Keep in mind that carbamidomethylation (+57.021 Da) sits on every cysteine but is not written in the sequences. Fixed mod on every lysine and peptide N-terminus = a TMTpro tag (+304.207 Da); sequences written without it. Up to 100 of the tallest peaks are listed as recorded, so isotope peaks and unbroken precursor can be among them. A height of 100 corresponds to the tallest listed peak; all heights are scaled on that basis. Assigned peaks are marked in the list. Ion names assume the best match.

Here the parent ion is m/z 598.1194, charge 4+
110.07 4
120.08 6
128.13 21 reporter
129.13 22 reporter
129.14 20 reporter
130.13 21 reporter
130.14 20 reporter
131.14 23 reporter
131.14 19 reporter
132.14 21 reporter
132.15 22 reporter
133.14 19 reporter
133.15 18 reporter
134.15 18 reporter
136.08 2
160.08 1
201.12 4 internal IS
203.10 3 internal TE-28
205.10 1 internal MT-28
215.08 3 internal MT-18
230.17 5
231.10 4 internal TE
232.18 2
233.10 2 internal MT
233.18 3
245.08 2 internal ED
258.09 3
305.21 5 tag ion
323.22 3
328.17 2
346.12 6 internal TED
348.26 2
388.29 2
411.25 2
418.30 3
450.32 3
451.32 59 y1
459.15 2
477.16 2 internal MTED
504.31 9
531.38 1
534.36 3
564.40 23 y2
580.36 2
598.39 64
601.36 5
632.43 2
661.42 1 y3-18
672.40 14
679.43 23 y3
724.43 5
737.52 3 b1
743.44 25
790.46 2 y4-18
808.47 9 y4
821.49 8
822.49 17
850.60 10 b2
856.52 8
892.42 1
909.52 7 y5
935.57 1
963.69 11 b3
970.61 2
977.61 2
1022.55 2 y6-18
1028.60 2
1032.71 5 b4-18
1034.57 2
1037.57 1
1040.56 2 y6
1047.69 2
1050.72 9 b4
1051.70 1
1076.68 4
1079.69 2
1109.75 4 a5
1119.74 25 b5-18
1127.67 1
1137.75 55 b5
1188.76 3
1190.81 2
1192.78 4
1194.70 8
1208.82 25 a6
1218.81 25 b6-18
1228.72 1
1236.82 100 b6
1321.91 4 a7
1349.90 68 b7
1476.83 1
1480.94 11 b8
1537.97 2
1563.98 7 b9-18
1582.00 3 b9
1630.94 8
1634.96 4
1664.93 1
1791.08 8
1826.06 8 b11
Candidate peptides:
- KIISSVIMTEDIK: very strong, 99%
Calculated mass: 2388.4484 Da
Mass error: +0.1 ppm
Matched intensity: 74%
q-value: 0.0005
Neutral mass: 2388.448 Da

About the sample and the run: Biological source: Rattus norvegicus. Sample details: material: hippocampus; time: aged (70 weeks old at start); tmt mix: ethanol gavage and water gavage rats; fraction: 5. Proteolysis was carried out with trypsin. The mass spectrometer was Q Exactive HF.